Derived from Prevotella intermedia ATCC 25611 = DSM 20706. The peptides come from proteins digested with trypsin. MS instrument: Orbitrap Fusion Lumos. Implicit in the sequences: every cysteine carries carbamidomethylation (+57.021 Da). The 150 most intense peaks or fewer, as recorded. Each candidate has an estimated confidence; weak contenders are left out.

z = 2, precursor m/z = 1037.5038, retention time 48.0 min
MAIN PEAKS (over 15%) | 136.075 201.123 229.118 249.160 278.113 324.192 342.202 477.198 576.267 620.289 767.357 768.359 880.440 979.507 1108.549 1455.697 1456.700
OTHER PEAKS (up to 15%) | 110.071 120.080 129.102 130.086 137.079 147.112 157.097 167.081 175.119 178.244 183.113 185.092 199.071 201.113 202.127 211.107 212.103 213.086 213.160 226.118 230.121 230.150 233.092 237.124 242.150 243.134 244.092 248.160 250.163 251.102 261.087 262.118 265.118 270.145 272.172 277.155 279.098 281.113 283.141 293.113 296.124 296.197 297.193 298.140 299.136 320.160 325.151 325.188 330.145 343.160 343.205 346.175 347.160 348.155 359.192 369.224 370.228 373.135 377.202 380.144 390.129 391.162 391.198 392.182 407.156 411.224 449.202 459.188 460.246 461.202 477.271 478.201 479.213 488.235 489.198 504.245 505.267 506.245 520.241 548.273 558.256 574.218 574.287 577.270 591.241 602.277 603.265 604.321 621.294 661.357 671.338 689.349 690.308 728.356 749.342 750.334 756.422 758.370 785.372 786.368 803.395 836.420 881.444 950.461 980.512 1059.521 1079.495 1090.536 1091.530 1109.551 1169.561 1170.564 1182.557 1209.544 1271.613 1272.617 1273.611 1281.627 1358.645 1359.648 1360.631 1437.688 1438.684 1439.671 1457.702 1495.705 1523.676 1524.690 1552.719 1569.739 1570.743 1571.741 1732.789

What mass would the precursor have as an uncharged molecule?
Multiplying (m/z − 1.00728) by 2 gives a neutral mass of 2072.993 Da.

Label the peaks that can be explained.
y1 +K = 147.112, y2 +T = 248.160, y3 +E = 377.202, y4 +E = 506.245, y5 +N = 620.289, y6 +F = 767.357, y7 +L = 880.440, y8 +V = 979.507, y9 +E = 1108.549, y10 +Y = 1271.613, y11 +S = 1358.645, y12 +P = 1455.697, y12^2 = 728.356, y13 +N = 1569.739, y13^2 = 785.372, y14 +Y = 1732.789, b2 +EV = 229.118, b3 +L = 342.202, b4 +Y = 505.267, b7 +NPS = 803.395, y1-H2O = 129.102, y1-NH3 = 130.086, y2-H2O = 230.150, y3-H2O = 359.192, y4-H2O = 488.235, y5-NH3 = 603.265, y6-H2O = 749.342, y6-NH3 = 750.334, y9-H2O = 1090.536, y9-NH3 = 1091.530, y12-NH3 = 1438.684, y13-NH3 = 1552.719, b2-H2O = 211.107, b3-H2O = 324.192, b5-NH3 = 602.277, b7-NH3 = 786.368, b12-NH3 = 1437.688, a2 = 201.123, a4 = 477.271, internal PS-CO = 157.097, internal PS-H2O = 167.081, internal PS = 185.092, internal NP = 212.103, internal VL = 213.160, internal SY-H2O = 233.092, internal NE = 244.092, internal LY-CO = 249.160, internal SY = 251.102, internal FN = 262.118, internal YE-CO = 265.118, internal LY = 277.155, internal YN = 278.113, internal YE = 293.113, internal NPS = 299.136, internal PSY-H2O = 330.145, internal PSY = 348.155, internal NEE = 373.135, internal SYE = 380.144, internal FNE = 391.162, internal LYN = 391.198, internal YEV = 392.182, internal PSYE = 477.198, internal SYEV = 479.213, internal LFNE = 504.245, internal PSYEV = 576.267, internal PSYEVL = 689.349, F immonium = 120.080, Y immonium = 136.075, Y immonium M+1 = 137.079, a2 M+1 = 202.127, b2 M+1 = 230.121, internal LY-CO M+1 = 250.163, b3 M+1 = 343.205, internal PSYE M+1 = 478.201, internal PSYEV M+1 = 577.270, y5 M+1 = 621.294, y6 M+1 = 768.359, y7 M+1 = 881.444, y8 M+1 = 980.512, y9 M+1 = 1109.551, y10 M+1 = 1272.617, y10 M+2 = 1273.611, y11 M+1 = 1359.648, y12 M+1 = 1456.700, y12 M+2 = 1457.702, y13 M+1 = 1570.743, y13 M+2 = 1571.741

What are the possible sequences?
EVLYNPSYEVLFNEETK - 0.99

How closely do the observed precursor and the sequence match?
The calculated m/z equals 1037.5044; accordingly, the error equals -0.6 ppm.